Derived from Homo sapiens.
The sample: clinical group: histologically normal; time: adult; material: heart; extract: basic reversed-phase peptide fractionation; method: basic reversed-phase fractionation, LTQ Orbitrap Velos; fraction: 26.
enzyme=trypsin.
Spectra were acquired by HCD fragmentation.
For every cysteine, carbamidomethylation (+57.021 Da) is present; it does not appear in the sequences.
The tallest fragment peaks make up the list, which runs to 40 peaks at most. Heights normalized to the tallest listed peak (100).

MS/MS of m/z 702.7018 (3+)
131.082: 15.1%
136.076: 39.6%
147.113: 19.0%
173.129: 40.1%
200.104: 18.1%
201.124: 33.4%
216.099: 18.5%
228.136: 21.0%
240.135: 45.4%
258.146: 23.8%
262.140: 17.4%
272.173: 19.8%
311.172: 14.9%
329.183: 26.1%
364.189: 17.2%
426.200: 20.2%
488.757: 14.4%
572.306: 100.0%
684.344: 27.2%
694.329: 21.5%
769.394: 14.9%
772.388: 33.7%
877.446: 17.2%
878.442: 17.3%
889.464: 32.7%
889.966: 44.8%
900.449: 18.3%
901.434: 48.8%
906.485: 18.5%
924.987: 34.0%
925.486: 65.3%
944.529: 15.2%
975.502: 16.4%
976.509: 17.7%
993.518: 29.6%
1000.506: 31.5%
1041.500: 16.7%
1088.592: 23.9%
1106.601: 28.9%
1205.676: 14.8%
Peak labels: y_1 = 147.113, y_2 = 262.140, y_5 = 572.306, y_7 = 772.388, y_8 = 901.434, y_9 = 1000.506, y_17(2+) = 889.464, y_18(2+) = 924.987, b_3 = 258.146, b_4 = 329.183, b_10 = 906.485, b_11 = 993.518, b_12 = 1106.601, b_13 = 1205.676, b_3-18 = 240.135, b_4-18 = 311.172, b_11-18 = 975.502, b_12-18 = 1088.592, int SL-28 = 173.129, int AQ = 200.104, int SL = 201.124, int QS = 216.099, int PNVD = 426.200, y_17(2+) 13C = 889.966, y_18(2+) 13C = 925.486, b_11-18 13C = 976.509
Assignment: GSLAAVAHAQSLVEAQ[+0.9840]PNVDK
Confidence in the match: 99%
Also possible: none in contention
Molecular formula: C90H148N26O32; Monoisotopic mass: 2105.0753 Da; Explained intensity: 75%; From protein: 2-oxoglutarate dehydrogenase complex component E1 (OGDH, Q02218); Protein positions: 102-122; Order not fixed by the main ion series: G1-L3, A5-Q10, A15-Q16, P17-V19